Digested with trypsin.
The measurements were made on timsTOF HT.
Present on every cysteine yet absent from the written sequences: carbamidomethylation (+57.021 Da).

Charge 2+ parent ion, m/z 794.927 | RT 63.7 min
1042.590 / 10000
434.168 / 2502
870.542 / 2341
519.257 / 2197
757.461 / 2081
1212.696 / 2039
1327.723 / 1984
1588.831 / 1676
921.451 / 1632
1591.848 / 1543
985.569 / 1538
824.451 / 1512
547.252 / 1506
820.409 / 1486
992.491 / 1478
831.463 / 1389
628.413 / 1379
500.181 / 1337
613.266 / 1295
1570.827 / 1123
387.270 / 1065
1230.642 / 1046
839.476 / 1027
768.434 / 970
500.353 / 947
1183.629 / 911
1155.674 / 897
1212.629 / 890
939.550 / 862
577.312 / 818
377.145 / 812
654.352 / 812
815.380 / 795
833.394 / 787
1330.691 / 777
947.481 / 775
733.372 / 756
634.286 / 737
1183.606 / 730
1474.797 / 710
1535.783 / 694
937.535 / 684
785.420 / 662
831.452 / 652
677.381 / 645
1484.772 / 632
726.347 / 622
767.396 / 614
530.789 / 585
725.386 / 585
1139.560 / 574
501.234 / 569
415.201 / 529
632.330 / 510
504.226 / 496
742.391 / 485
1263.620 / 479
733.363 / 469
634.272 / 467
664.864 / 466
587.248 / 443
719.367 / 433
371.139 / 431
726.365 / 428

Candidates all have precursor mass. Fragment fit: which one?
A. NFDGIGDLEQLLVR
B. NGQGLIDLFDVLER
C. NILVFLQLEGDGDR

A, NFDGIGDLEQLLVR. How many b and y ions does each candidate match? 14 for A, 1 for B and 1 for C.

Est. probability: 99%
Fragment ions: 387.270 [y3 +LVR] | 500.353 [y4 +L] | 628.413 [y5 +Q] | 757.461 [y6 +E] | 870.542 [y7 +L] | 985.569 [y8 +D] | 1042.590 [y9 +G] | 1155.674 [y10 +I] | 1212.696 [y11 +G] | 1327.723 [y12 +D] | 1474.797 [y13 +F] | 377.145 [b3 +NFD] | 434.168 [b4 +G] | 547.252 [b5 +I] | 587.248 [b6-NH3] | 519.257 [a5] | 1588.831 [parent]